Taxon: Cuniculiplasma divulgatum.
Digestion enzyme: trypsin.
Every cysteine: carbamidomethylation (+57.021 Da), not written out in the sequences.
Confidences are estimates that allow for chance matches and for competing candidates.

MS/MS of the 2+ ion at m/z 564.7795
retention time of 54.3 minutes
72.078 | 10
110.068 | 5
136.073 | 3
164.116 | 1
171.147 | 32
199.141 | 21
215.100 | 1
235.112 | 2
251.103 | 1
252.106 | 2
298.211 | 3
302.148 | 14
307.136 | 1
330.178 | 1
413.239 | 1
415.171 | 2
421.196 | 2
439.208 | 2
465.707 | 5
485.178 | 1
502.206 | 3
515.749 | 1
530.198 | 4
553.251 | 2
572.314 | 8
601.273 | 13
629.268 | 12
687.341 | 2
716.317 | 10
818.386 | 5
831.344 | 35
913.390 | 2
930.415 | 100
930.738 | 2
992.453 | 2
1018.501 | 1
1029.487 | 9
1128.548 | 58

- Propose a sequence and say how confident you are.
  VVVDYNHPW
Confidence: 0.99

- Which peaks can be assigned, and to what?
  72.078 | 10 [?]
110.068 | 5 [immonium H]
136.073 | 3 [immonium Y]
164.116 | 1 [?]
171.147 | 32 [a2]
199.141 | 21 [b2]
215.100 | 1 [?]
235.112 | 2 [?]
251.103 | 1 [?]
252.106 | 2 [?]
298.211 | 3 [b3]
302.148 | 14 [y2]
307.136 | 1 [?]
330.178 | 1 [?]
413.239 | 1 [b4]
415.171 | 2 [internal YNH]
421.196 | 2 [y3-H2O]
439.208 | 2 [y3]
465.707 | 5 [y7++]
485.178 | 1 [?]
502.206 | 3 [?]
515.749 | 1 [?]
530.198 | 4 [internal DYNH]
553.251 | 2 [y4]
572.314 | 8 [?]
601.273 | 13 [?]
629.268 | 12 [?]
687.341 | 2 [?]
716.317 | 10 [y5]
818.386 | 5 [?]
831.344 | 35 [y6]
913.390 | 2 [y7-NH3]
930.415 | 100 [y7]
930.738 | 2 [?]
992.453 | 2 [?]
1018.501 | 1 [?]
1029.487 | 9 [y8]
1128.548 | 58 [precursor]